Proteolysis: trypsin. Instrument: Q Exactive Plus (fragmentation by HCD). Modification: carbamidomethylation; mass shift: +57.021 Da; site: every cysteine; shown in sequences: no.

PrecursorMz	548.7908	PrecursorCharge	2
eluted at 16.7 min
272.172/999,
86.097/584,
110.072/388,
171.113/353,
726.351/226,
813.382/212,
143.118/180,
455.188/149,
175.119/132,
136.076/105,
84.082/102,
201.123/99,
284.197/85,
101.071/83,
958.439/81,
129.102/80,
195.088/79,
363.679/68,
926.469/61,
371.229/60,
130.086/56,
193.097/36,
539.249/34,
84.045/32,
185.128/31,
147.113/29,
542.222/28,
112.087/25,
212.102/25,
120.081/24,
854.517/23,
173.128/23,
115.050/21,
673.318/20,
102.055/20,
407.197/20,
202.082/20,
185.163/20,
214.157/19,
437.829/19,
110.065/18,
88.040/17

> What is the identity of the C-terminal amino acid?
That is arginine (R).

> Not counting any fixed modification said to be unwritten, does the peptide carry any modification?
No, nothing to report.

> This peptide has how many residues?
The peptide has 10 residues.

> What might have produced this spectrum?
  VALSPNQDPR, probability 99%

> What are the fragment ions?
imm Q-NH3 84.045, imm L/I 86.097, imm D 88.040, imm Q 101.071, imm R-NH3 112.087, a2 143.118, b2 171.113, int LS-CO 173.128, y1 175.119, int AL 185.128, int LS 201.123, int PN 212.102, y2 272.172, b3 284.197, y6^2 363.679, b4 371.229, y7^2 407.197, int PNQD 455.188, y6 726.351, y7 813.382, y8 926.469

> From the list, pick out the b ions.
b2, b3 and b4.

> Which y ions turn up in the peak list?
y1, y2, y6, y7 and y8.

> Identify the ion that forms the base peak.
m/z 272.172 is labelled y2, which refers to the last 2 residues (PR), charge 1+.